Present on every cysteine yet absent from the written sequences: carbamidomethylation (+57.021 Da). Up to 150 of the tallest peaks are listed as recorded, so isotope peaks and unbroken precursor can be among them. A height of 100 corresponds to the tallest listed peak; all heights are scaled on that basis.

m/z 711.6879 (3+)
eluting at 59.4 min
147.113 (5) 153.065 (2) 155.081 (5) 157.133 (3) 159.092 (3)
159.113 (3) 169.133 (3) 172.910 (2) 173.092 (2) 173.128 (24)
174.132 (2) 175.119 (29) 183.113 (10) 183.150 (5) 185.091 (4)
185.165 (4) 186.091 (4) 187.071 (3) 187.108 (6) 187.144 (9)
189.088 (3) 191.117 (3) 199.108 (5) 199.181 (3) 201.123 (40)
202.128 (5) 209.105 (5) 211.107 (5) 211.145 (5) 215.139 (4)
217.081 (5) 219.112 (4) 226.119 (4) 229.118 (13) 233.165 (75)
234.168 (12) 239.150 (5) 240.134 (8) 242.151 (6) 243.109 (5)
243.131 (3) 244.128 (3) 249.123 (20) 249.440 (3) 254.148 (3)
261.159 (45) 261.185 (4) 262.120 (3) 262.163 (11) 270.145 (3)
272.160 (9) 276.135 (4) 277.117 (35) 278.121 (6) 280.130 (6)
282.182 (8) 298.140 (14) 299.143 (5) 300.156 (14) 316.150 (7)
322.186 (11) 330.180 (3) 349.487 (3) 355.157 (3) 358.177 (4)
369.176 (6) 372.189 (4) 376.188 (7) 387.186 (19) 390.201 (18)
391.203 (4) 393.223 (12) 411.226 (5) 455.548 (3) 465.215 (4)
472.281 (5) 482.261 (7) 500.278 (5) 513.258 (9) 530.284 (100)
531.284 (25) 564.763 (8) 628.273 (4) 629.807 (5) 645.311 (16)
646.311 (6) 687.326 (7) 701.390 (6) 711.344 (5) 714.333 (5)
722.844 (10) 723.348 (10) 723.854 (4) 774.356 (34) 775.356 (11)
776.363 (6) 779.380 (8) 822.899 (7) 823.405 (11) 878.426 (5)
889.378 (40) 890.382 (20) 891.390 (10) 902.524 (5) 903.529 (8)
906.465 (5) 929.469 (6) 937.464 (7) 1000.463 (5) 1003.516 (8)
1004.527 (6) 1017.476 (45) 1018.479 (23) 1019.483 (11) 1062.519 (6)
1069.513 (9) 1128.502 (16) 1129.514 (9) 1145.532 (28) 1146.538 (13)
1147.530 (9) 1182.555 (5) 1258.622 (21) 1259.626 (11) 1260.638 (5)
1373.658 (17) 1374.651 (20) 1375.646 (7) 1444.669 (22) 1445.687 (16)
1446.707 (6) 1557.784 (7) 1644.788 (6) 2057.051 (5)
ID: IFEVSLADLQKDEDHAFR
Match probability: 90%
Other possibilities: none found
Mods: none
Chemical formula: C95H145N25O31
Calculated mass: 2132.0538 Da
Explained intensity: 79%
Bond coverage: 16 of 17
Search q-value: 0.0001
Neutral mass: 2132.042 Da
Order taken from the database: I1-F2
Annotated peaks: 159.113 internal VS-CO, 173.128 internal SL-CO, 174.132 internal SL-CO M+1, 175.119 y1, 183.113 internal SL-H2O, 187.071 internal AD, 187.108 internal VS, 191.117 internal AF-CO, 201.123 internal SL, 202.128 internal SL M+1, 209.105 internal HA, 211.107 internal EV-H2O, 219.112 internal AF, 229.118 internal EV, 233.165 a2, 234.168 a2 M+1, 242.151 internal LQ, 244.128 internal KD, 249.123 internal FE-CO, 254.148 internal SLA-H2O, 261.159 b2, 262.163 b2 M+1, 272.160 internal SLA, 277.117 internal FE, 278.121 internal FE M+1, 298.140 internal EVS-H2O, 299.143 internal EVS-H2O M+1, 300.156 internal LAD, 316.150 internal EVS, 322.186 y2, 358.177 internal FEV-H2O, 372.189 b3-H2O, 376.188 internal FEV, 387.186 internal SLAD, 390.201 b3, 391.203 b3 M+1, 393.223 y3, 513.258 y4-NH3, 530.284 y4, 531.284 y4 M+1, 564.763 y9-NH3 2+, 628.273 y5-NH3, 629.807 y10 2+, 645.311 y5, 646.311 y5 M+1, 687.326 y11 2+, 714.333 y12-NH3 2+, 722.844 y12 2+, 723.348 y12 2+ M+1, 723.854 y12 2+ M+2, 774.356 y6, 775.356 y6 M+1, 776.363 y6 M+2, 779.380 y13 2+, 822.899 y14 2+, 823.405 y14 2+ M+1, 889.378 y7, 890.382 y7 M+1, 891.390 y7 M+2, 1000.463 y8-NH3, 1017.476 y8, 1018.479 y8 M+1, 1019.483 y8 M+2, 1128.502 y9-NH3, 1129.514 y9-NH3 M+1, 1145.532 y9, 1146.538 y9 M+1, 1258.622 y10, 1259.626 y10 M+1, 1260.638 y10 M+2, 1373.658 y11, 1374.651 y11 M+1, 1375.646 y11 M+2, 1444.669 y12, 1557.784 y13, 1644.788 y14

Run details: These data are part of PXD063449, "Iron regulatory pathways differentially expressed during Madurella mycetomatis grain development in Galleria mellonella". Sample organism: Madurella mycetomatis. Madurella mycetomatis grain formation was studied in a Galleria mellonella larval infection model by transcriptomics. Recorded for this sample: strain: MM55; material: mycelia; treatment: iron limitation; time: 7 days; medium: iron-deplete yeast nitrogen base with glucose and glutamine, pH 6.5; extract: SDS lysate, FASP tryptic digest. Proteolysis was carried out with trypsin. Mass spectrometer: Q Exactive. Fragmentation method: HCD.